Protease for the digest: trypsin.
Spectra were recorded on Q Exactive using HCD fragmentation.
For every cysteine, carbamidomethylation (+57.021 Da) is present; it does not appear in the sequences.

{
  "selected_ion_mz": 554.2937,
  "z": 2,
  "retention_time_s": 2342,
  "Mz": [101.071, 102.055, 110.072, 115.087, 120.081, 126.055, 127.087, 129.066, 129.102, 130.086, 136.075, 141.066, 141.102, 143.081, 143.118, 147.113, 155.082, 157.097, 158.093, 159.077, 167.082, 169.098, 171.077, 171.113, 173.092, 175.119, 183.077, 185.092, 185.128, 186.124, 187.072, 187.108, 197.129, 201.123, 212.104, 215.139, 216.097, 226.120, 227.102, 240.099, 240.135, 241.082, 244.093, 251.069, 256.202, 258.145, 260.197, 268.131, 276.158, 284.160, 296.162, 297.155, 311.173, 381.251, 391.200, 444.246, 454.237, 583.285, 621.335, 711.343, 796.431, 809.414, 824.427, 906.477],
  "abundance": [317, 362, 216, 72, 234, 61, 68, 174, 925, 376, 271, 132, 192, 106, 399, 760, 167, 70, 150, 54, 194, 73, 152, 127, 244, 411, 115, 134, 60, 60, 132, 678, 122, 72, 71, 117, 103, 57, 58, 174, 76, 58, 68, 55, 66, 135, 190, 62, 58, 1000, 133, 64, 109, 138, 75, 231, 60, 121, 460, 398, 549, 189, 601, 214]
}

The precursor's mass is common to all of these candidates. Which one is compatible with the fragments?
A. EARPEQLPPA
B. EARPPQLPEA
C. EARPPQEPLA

Answer: A

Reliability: 98%
Fragment annotation: 284.160 -> y(3); 187.108 -> y(2); 824.427 -> b(7); 796.431 -> a(7); 711.343 -> b(6); 102.055 -> a(1); 101.071 -> Imm-Q; 173.092 -> a(2); 583.285 -> b(5); 183.077 -> b(2)-H2O; 169.098 -> y(2)-H2O; 454.237 -> b(4)